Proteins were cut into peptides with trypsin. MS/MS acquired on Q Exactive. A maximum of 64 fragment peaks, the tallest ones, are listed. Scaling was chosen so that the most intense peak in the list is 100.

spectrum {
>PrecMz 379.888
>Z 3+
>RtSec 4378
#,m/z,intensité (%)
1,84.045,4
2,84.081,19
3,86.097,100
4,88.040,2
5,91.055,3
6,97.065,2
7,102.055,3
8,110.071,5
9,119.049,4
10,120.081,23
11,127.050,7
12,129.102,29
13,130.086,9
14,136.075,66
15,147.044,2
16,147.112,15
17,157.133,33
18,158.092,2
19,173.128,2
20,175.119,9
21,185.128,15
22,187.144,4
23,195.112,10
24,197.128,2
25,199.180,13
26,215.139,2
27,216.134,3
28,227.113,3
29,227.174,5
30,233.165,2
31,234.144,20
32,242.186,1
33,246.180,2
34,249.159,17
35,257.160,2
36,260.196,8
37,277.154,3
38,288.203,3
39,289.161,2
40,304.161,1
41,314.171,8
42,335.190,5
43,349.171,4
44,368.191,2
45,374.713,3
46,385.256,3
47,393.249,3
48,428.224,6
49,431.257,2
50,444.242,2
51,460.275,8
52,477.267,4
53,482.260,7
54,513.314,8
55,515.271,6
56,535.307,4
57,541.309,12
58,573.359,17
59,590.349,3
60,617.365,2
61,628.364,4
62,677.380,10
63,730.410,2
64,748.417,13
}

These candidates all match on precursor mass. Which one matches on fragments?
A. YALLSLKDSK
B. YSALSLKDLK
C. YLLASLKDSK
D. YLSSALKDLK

Final answer: C, YLLASLKDSK. Counting the matched b and y ions gives 6 for A, 2 for B, 10 for C and 4 for D.

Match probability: 0.99
Fragment matches: 84.081 immonium K-NH3, 86.097 immonium L/I, 88.040 immonium D, 129.102 y1-H2O, 130.086 y1-NH3, 136.075 immonium Y, 147.112 y1, 157.133 internal-LA-CO, 185.128 internal-LA, 199.180 internal-LL-CO, 216.134 y2-H2O, 227.174 internal-LL, 234.144 y2, 242.186 internal-LK, 249.159 a2, 277.154 b2, 349.171 y3, 374.713 y7++, 431.257 y8++, 444.242 b8-NH3++, 477.267 y4, 590.349 y5, 677.380 y6, 730.410 y7-H2O, 748.417 y7